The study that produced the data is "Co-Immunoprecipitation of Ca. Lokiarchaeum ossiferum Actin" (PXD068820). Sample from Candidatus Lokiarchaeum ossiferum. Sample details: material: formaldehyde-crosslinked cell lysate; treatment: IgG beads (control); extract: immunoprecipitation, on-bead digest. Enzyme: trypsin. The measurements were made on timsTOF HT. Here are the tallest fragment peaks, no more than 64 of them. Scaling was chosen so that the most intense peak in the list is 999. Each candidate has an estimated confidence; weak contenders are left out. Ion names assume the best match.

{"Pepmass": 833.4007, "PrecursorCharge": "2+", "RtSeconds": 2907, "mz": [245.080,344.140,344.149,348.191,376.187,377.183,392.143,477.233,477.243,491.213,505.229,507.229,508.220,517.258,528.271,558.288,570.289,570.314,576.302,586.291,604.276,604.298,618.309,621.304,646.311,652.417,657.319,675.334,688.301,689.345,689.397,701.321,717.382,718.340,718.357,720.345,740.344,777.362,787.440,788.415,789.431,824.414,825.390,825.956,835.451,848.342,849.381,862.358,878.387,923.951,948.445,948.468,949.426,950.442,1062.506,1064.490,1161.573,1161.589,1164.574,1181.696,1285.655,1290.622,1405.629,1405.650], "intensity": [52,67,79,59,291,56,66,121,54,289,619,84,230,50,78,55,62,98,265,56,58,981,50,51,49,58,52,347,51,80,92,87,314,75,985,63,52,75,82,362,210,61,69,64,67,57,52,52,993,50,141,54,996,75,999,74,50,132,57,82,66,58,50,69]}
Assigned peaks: 348.191 y3, 508.220 y4, 621.304 y5, 718.357 y6, 878.387 y7, 949.426 y8, 1062.506 y9, 1161.573 y10, 1290.622 y11, 1405.650 y12, 376.187 b3, 505.229 b4, 604.298 b5, 717.382 b6, 788.415 b7, 948.445 b8, 604.276 y5-17, 701.321 y6-17, 586.291 b5-18, 477.233 a4, 576.302 a5, 245.080 int DE, 392.143 int FDE, 491.213 int FDEV
Assignment: IFDEVLAC(cam)PLC(cam)NSK
How sure: 0.99
PTMs: carbamidomethylation on C8 and carbamidomethylation on C11
Theoretical neutral mass: 1664.7902 Da
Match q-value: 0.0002
Measured neutral mass: 1664.787 Da